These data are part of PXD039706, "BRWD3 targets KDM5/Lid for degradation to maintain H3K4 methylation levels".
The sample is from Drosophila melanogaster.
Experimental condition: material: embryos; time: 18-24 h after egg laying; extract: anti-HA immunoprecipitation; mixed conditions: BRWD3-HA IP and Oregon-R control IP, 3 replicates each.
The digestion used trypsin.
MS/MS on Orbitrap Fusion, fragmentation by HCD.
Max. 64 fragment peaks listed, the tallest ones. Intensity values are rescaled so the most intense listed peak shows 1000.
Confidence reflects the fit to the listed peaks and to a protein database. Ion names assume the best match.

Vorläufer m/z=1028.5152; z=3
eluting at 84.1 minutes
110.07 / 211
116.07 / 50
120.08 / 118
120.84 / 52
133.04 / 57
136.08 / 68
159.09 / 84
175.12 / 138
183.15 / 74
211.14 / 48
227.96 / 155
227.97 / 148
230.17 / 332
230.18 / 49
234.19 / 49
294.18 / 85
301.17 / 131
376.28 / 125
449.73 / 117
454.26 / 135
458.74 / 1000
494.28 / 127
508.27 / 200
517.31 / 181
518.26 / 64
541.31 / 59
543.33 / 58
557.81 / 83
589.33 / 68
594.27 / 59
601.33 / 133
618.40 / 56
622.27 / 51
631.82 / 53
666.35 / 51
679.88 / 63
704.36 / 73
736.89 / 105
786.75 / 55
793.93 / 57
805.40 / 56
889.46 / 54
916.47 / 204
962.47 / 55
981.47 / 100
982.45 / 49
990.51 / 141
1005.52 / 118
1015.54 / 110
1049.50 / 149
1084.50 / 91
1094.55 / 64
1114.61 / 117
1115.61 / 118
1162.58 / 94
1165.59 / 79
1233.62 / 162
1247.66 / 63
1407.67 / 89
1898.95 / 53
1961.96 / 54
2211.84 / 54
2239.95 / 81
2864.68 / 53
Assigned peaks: 175.12 (y1 +R) | 517.31 (y4 +QTL) | 962.47 (y8) | 1049.50 (y9 +S) | 1162.58 (y10 +L) | 1233.62 (y11 +A) | 454.26 (b2 +(tmt)-SH) | 601.33 (b3 +F) | 301.17 (b3^2+) | 916.47 (b6 +ISD) | 458.74 (b6^2+) | 1015.54 (b7 +V) | 508.27 (b7^2+) | 1114.61 (b8 +V) | 557.81 (b8^2+) | 449.73 (b6-18^2+) | 110.07 (Imm-H) | 120.08 (Imm-F) | 136.08 (Imm-Y) | 159.09 (Imm-W) | 230.17 (intact tag) | 1115.61 (b8 isotope)
Top candidate: (tmt)-SHFISDVVLSSDGNYALSGSWDQTLR
Estimated confidence: 90%
Chemical formula: C133[13C]4H208N35[15N]O45; Share of listed intensity explained: 56%; Backbone bonds with an ion: 11 of 25; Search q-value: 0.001; Organism: Drosophila melanogaster; Stretches of unproven order: S1-H2, I4-D6, L9-Y15, G19-D22, Q23-L25